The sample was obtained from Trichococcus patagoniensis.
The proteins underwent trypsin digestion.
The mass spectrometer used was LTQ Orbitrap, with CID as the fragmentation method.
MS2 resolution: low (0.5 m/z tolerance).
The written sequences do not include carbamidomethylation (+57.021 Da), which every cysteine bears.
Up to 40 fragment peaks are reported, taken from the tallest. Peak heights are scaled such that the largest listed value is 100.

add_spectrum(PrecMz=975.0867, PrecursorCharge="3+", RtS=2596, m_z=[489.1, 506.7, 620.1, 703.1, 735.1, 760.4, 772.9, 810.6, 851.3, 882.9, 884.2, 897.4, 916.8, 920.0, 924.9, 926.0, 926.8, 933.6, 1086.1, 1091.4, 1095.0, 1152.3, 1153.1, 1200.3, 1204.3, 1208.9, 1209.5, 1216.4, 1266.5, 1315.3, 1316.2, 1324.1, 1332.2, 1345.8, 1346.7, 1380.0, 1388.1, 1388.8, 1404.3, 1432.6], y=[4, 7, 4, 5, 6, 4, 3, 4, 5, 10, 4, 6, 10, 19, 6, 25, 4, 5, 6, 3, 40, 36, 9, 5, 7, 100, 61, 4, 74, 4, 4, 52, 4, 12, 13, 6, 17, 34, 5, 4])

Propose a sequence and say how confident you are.
#1 TMLEKLEDDDDVSEVFHNADLDDEE (high)

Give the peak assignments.
  506.7 y4
  620.1 y5
  735.1 y6
  760.4 y13(2+)
  810.6 b14(2+)
  851.3 b15-H2O(2+)
  882.9 b23(3+)
  920.0 y8
  926.0 b24(3+)
  933.6 b16(2+)
  1095.0 b19(2+)
  1152.3 b20(2+)
  1204.3 y10
  1208.9 b21(2+)
  1266.5 b22(2+)
  1324.1 b23(2+)
  1345.8 y23(2+)
  1388.8 b24(2+)
  1404.3 b12

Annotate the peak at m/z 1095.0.
m/z 1095.0, ion b19(2+), the first 19 residues (TMLEKLEDDDDVSEVFHNA), charge 2+.

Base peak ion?
m/z 1208.9 is labelled b21(2+), which refers to the first 21 residues (TMLEKLEDDDDVSEVFHNADL), charge 2+.

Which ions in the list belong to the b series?
b12, b14, b16, b19, b20, b21, b22, b23 and b24.